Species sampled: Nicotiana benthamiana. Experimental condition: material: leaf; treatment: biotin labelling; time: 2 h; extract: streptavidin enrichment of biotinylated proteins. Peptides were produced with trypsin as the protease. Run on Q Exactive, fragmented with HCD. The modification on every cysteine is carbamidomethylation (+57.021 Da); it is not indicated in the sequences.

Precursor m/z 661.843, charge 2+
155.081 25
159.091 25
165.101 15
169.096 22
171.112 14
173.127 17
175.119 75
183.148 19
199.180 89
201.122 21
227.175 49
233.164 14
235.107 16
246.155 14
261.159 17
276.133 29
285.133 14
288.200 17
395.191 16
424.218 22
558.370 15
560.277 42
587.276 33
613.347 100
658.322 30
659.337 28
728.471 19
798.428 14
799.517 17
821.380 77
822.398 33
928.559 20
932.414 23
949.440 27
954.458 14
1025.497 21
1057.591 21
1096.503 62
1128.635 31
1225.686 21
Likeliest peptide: LLFQYAYNYK
ID confidence: 0.99
Close rivals: -
Modifications: none | Molecular formula: C66H91N13O16 | Cleavages seen: 6 of 9 | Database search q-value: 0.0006 | From protein: Long-chain-fatty-acid--CoA ligase (LOC107819620, A0A1S4CJQ0) | Position in protein: 342-351 | Measured neutral mass: 1321.671 Da | Residues whose order the peaks leave open: N8-K10
Assigned peaks:
ion	m/z
a2	199.18
b2	227.18
y3	424.22
y4	587.28
y5	658.32
y6	821.38
y7-NH3	932.41
y7	949.44
y8	1096.50